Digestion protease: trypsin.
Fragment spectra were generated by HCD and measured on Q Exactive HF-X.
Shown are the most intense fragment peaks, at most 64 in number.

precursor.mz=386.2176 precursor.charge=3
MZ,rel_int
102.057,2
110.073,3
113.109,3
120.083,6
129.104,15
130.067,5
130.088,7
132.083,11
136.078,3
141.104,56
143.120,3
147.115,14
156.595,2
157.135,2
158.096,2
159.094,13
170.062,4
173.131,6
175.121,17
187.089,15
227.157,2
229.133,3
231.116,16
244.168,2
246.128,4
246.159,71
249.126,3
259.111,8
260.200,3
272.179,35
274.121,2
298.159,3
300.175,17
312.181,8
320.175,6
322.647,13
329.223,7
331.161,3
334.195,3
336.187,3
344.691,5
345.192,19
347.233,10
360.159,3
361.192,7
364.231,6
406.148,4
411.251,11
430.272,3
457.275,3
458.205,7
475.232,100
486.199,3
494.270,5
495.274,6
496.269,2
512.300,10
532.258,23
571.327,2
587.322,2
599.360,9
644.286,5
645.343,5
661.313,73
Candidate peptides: {"RYPDLTVHR": 0.90}
Modifications: none
Elemental formula: C51H81N17O14
Calculated monoisotopic mass: 1155.6149 Da
Identified fragments: 110.073 -> imm(H), 136.078 -> imm(Y), 156.595 -> y2^2, 158.096 -> y1-17, 175.121 -> y1, 312.181 -> y2, 320.175 -> b2, 411.251 -> y3, 495.274 -> y4-17, 512.300 -> y4, 532.258 -> b4, 645.343 -> b5